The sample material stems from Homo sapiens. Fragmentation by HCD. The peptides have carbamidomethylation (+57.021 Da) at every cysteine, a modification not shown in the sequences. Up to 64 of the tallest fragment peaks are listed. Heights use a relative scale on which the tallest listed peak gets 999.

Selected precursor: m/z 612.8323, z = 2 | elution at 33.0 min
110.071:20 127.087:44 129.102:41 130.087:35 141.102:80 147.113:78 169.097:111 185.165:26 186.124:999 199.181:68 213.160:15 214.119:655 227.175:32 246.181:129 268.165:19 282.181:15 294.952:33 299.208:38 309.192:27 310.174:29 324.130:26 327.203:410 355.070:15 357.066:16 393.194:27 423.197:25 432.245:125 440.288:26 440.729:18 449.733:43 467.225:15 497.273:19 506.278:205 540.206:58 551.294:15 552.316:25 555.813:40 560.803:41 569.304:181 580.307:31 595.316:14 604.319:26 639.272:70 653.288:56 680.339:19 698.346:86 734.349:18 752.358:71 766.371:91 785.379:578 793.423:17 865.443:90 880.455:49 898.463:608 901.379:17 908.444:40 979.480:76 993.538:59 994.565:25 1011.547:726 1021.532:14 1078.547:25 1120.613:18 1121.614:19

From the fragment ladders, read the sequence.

With m/z 612.8323 and charge 2+, the precursor has a neutral mass of 1223.650 Da.

From a start of water plus a proton (19.018), the y ions read from the C-terminal end:
y1 147.113: +128.095 = K
y2 246.181: +99.068 = V
y 432.245: +186.064 = a gap that fits W, or A + D, or E + G (order open)
y 569.304: +137.059 = H
y 698.346: +129.042 = E
y 785.379: +87.033 = S
y 898.463: +113.084 = L/I
y 1011.547: +113.084 = L/I
Interval from the last y ion to the full peptide (MH+): 213.11 = a gap that fits G + R, or N + V (order open)

b series from the N-terminal end, starting value H+ (1.007):
b2 214.119: +213.112 = a gap that fits G + R, or N + V (order open)
b3 327.203: +113.084 = L/I
b4 440.288: +113.085 = L/I
b 793.423: +353.135 = an unresolved gap
b 979.480: +186.057 = a gap that fits A + D, or E + G (order open)
b 1078.547: +99.067 = V
Interval from the last b ion to the full peptide (MH+ less H2O): 128.10 = K

Together the steps give [213.112 Da]LLSEH[186.057 Da]VK, with each open stretch written as its mass. Mass does not tell L from I, so L stands for either.

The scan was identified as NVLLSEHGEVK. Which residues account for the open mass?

Gap 213.112 -> NV (213.111)
Gap 186.057 -> GE (186.064)
Whole peptide: calculated 1223.651 Da, measured 1223.650.

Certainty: secure, 99%
Assigned peaks: 147.113 -> y1 +K | 246.181 -> y2 +V | 432.245 -> y4 +GE | 569.304 -> y5 +H | 698.346 -> y6 +E | 785.379 -> y7 +S | 393.194 -> y7^2 | 898.463 -> y8 +L | 449.733 -> y8^2 | 1011.547 -> y9 +L | 506.278 -> y9^2 | 555.813 -> y10^2 +V | 214.119 -> b2 +NV | 327.203 -> b3 +L | 440.288 -> b4 +L | 793.423 -> b7 +SEH | 979.480 -> b9 +GE | 1078.547 -> b10 +V | 129.102 -> y1-H2O | 130.087 -> y1-NH3 | 551.294 -> y5-H2O | 680.339 -> y6-H2O | 880.455 -> y8-H2O | 440.729 -> y8-H2O^2 | 993.538 -> y9-H2O | 497.273 -> y9-H2O^2 | 309.192 -> b3-H2O | 310.174 -> b3-NH3 | 186.124 -> a2 | 299.208 -> a3 | 604.319 -> parent-NH3^2 | 185.165 -> internal VL-CO | 199.181 -> internal LL-CO | 213.160 -> internal VL | 227.175 -> internal LL | 324.130 -> internal EHG | 423.197 -> internal HGEV | 467.225 -> internal LSEH | 110.071 -> imm(H)